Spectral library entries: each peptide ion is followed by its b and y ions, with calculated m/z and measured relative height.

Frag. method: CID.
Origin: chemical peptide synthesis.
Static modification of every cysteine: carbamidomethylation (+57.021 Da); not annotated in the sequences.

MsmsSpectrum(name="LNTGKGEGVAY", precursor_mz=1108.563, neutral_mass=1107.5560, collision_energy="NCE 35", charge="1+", mz=np.array([329.182,352.187,386.203,409.208,514.298,538.251,571.320,595.272,700.362,723.367,757.384,780.389,856.452,881.436,927.489,995.479]), intensity=np.array([1,1,3,1,15,1,10,3,68,11,9,17,100,34,100,4]), label=["b3","y3","b4","y4","b5","y5","b6","y6","b7","y7","b8","y8","b9","y9","b10","y10"])

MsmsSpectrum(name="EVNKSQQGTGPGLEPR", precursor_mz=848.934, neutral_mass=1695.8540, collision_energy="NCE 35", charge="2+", mz=np.array([272.172,343.161,401.214,436.217,442.235,471.256,506.265,514.298,515.252,558.288,570.294,571.320,592.289,613.810,668.373,677.857,686.347,713.352,725.394,734.879,784.413,814.405,826.442,871.427,883.463,972.474,1011.522,1029.496,1126.549,1139.580,1183.570,1226.612,1296.654,1354.707,1425.697,1468.750,1522.750,1567.819]), intensity=np.array([41,3,14,5,1,4,1,4,1,5,1,4,1,1,44,23,5,1,59,55,20,10,25,2,72,7,39,7,1,37,2,100,13,4,47,4,1,1]), label=["y2","b3","y3","b8^2+","y9^2+","b4","y10^2+","y4","b10^2+","b5","y11^2+","y5","b12^2+","y12^2+","y6","y13^2+","b6","b14^2+","y7","y14^2+","y15^2+","b7","y8","b8","y9","b9","y10","b10","b11","y11","b12","y12","b13","y13","b14","y14","b15","y15"])

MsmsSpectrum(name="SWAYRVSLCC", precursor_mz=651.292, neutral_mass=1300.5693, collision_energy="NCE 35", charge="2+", mz=np.array([274.119,339.079,345.156,382.198,452.163,479.218,482.256,508.219,514.736,539.195,562.271,638.264,664.320,763.389,794.365,850.421,957.428,963.505,1028.465,1123.535]), intensity=np.array([30,61,12,1,25,1,1,6,7,24,18,24,25,41,19,49,26,100,49,54]), label=["b2","y2","b3","b6^2+","y3","y7^2+","b8^2+","b4","y8^2+","y4","b9^2+","y5","b5","b6","y6","b7","y7","b8","y8","b9"])

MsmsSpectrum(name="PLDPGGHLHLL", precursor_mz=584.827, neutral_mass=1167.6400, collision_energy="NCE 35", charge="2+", mz=np.array([211.144,245.186,326.171,345.208,382.245,394.208,422.245,423.224,462.738,479.759,480.245,495.329,519.280,632.388,674.326,689.409,746.431,787.410,843.484,924.469,958.510,1037.553,1071.595]), intensity=np.array([12,4,63,1,4,1,16,2,37,21,4,4,70,2,5,3,3,8,100,6,22,2,2]), label=["b2","y2","b3","y6^2+","y3","b8^2+","y8^2+","b4","b9^2+","y9^2+","b5","y4","b10^2+","y5","b7","y6","y7","b8","y8","b9","y9","b10","y10"])

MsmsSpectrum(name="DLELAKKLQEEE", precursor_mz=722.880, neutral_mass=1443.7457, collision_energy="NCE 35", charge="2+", mz=np.array([335.692,358.161,388.195,399.740,406.146,452.243,456.282,471.245,487.761,520.311,534.204,542.282,647.288,649.354,670.377,775.383,798.472,903.478,911.556,974.515,1039.615,1087.599,1168.657,1216.642,1297.700,1329.726]), intensity=np.array([1,52,8,1,5,3,1,28,3,2,9,23,11,19,4,68,22,80,40,100,41,45,15,13,1,1]), label=["b6^2+","b3","y6^2+","b7^2+","y3","y7^2+","b8^2+","b4","y8^2+","b9^2+","y4","b5","y5","b11^2+","b6","y6","b7","y7","b8","y8","b9","y9","b10","y10","b11","y11"])

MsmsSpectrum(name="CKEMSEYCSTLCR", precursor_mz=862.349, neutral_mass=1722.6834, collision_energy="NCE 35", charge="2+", mz=np.array([289.133,335.150,383.149,418.175,448.234,480.207,549.216,549.281,588.212,588.245,636.248,636.313,653.765,695.278,718.286,765.291,775.293,782.334,796.344,928.354,959.407,1088.385,1088.450,1175.417,1175.482,1276.464,1306.522,1389.548,1435.565,1549.579]), intensity=np.array([10,9,5,21,10,1,27,27,2,2,42,42,1,1,2,18,1,13,53,19,77,56,56,100,100,5,66,8,65,6]), label=["b2","y2","b6^2+","b3","y3","y7^2+","b4","y4","b9^2+","y9^2+","b5","y5","y10^2+","b11^2+","y11^2+","b6","b12^2+","y12^2+","y6","b7","y7","b8","y8","b9","y9","b10","y10","b11","y11","b12"])

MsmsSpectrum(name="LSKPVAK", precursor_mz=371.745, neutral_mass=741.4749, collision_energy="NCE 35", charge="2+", mz=np.array([147.113,201.123,207.639,218.150,263.173,271.687,298.692,315.203,317.218,329.218,414.271,426.271,525.340,542.366,596.377,629.398]), intensity=np.array([16,27,1,10,11,18,1,60,1,5,99,1,10,100,27,95]), label=["y1","b2","y4^2+","y2","b5^2+","y5^2+","b6^2+","y6^2+","y3","b3","y4","b4","b5","y5","b6","y6"])